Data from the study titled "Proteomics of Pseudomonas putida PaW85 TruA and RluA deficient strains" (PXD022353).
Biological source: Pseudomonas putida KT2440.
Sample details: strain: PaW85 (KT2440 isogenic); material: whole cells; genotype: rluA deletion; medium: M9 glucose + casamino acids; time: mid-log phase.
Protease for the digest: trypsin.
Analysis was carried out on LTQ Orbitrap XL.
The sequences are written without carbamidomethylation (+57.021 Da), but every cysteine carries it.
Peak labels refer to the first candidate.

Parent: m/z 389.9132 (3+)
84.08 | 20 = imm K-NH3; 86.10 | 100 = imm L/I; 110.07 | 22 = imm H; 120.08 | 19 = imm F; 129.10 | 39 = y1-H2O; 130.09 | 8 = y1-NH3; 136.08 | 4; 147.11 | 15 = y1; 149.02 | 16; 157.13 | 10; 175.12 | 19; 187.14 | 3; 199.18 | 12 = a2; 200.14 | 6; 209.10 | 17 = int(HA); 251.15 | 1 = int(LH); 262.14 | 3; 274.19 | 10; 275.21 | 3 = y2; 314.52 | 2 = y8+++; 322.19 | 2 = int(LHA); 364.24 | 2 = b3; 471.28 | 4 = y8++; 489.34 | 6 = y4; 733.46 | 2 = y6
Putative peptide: LLHAPFTLKK
ID confidence: near certain, 99%
Formula: C57H94N14O12
Cleavages seen: 6 of 9
Taxon: Pseudomonas putida
Stretches of unproven order: P5-F6, T7-L8